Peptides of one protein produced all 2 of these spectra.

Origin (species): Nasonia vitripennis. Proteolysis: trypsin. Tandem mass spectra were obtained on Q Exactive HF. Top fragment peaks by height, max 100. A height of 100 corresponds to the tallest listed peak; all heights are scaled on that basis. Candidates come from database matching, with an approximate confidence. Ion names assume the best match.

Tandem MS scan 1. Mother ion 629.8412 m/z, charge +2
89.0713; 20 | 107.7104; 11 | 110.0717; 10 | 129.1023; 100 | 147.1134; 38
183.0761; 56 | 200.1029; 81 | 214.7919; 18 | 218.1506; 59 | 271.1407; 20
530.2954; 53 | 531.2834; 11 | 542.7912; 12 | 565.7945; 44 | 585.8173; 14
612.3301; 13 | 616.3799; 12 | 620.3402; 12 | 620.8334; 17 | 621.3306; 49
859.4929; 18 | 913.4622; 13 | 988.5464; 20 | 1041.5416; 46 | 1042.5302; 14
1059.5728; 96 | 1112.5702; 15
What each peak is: 147.1134: y(1), 218.1506: y(2), 616.3799: y(5), 988.5464: y(8), 1059.5728: y(9), 530.2954: y(9) 2+, 200.1029: b(2), 271.1407: b(3), 1041.5416: b(9), 1112.5702: b(10), 129.1023: y(1)-H2O, 183.0761: b(2)-NH3, 620.8334: precursor-H2O 2+, 621.3306: precursor-NH3 2+
Proposed sequence: AQAEKDRLEAK
Confidence: firm

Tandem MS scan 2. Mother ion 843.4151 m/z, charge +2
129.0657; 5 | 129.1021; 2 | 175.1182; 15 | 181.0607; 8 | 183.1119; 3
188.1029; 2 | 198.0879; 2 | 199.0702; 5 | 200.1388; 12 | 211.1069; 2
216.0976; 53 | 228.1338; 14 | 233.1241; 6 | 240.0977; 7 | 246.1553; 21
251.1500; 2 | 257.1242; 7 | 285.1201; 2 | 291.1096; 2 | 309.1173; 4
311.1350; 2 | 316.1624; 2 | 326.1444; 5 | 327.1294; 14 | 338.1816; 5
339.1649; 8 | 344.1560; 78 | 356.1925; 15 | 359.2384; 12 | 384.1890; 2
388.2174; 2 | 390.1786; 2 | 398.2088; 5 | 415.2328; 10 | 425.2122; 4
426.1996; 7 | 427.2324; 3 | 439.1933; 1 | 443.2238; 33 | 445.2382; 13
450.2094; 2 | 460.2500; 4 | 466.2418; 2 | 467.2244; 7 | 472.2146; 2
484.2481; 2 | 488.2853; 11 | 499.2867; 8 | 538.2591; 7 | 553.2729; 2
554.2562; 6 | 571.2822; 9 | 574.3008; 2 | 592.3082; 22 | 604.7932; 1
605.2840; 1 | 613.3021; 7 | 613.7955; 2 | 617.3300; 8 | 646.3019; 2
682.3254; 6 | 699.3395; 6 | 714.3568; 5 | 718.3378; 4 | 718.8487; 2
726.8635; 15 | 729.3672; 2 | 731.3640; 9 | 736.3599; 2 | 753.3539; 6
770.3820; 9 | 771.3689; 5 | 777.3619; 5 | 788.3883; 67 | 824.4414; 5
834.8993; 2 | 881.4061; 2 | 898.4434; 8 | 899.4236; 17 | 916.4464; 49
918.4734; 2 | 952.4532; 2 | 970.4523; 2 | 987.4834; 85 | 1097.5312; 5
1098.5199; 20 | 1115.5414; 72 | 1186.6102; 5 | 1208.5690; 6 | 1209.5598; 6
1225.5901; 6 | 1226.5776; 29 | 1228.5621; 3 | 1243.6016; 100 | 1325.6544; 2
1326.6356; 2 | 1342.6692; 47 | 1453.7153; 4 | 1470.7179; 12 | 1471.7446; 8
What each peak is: 175.1182: y(1), 246.1553: y(2), 359.2384: y(3), 488.2853: y(4), 617.3300: y(5), 731.3640: y(6), 788.3883: y(7), 916.4464: y(8), 987.4834: y(9), 1115.5414: y(10), 1243.6016: y(11), 1342.6692: y(12), 1470.7179: y(13), 216.0976: b(2), 344.1560: b(3), 443.2238: b(4), 571.2822: b(5), 699.3395: b(6), 770.3820: b(7), 898.4434: b(8), 771.3689: y(7)-NH3, 899.4236: y(8)-NH3, 450.2094: y(8)-NH3 2+, 970.4523: y(9)-NH3, 1097.5312: y(10)-H2O, 1098.5199: y(10)-NH3, 1225.5901: y(11)-H2O, 1226.5776: y(11)-NH3, 613.3021: y(11)-H2O 2+, 613.7955: y(11)-NH3 2+, 726.8635: y(13)-H2O 2+, 198.0879: b(2)-H2O, 199.0702: b(2)-NH3, 326.1444: b(3)-H2O, 327.1294: b(3)-NH3, 425.2122: b(4)-H2O, 426.1996: b(4)-NH3, 553.2729: b(5)-H2O, 554.2562: b(5)-NH3, 753.3539: b(7)-NH3, 881.4061: b(8)-NH3, 188.1029: a(2), 316.1624: a(3), 834.8993: precursor-NH3 2+, 200.1388: internal QV-CO, 228.1338: internal QV, 257.1242: internal QQ, 356.1925: internal QQV, 427.2324: internal VQQA, 484.2481: internal QQVQ
Proposed sequence: SQQVQQAQGNEEIAR
Confidence: firm

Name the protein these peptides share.
Trichohyalin (100123358, A0A7M7IVG6).